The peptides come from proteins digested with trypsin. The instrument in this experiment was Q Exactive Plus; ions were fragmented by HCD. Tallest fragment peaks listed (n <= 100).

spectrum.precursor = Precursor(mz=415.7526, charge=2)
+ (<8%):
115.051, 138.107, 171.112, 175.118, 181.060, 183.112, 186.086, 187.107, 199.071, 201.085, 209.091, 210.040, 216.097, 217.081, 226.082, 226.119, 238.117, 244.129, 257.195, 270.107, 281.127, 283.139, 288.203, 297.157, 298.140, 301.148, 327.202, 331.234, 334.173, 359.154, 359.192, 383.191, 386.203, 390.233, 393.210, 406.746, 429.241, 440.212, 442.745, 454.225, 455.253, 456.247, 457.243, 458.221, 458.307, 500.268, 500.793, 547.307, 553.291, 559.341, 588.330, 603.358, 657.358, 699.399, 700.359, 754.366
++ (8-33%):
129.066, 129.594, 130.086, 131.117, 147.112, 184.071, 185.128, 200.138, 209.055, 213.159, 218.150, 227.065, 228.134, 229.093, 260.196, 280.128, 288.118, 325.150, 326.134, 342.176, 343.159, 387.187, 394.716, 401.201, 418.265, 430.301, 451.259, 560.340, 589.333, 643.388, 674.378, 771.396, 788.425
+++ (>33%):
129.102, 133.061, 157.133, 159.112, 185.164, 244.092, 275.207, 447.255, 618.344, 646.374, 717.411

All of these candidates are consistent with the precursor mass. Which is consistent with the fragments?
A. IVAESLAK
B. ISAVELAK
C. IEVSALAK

A: IVAESLAK. How many b and y ions match? 9 for A, 6 for B and 6 for C.

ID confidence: 0.95
Assignments: 185.164 is a(2), 618.344 is y(6), 717.411 is y(7), 129.102 is y(1)-H2O, 288.118 is internal AES, 213.159 is b(2), 147.112 is y(1), 387.187 is internal VAES, 130.086 is y(1)-NH3, 418.265 is y(4), 218.150 is y(2), 401.201 is internal AESL, 200.138 is y(2)-H2O, 699.399 is y(7)-H2O, 547.307 is y(5), 500.268 is b(5), 406.746 is precursor-H2O²⁺, 270.107 is internal AES-H2O, 331.234 is y(3)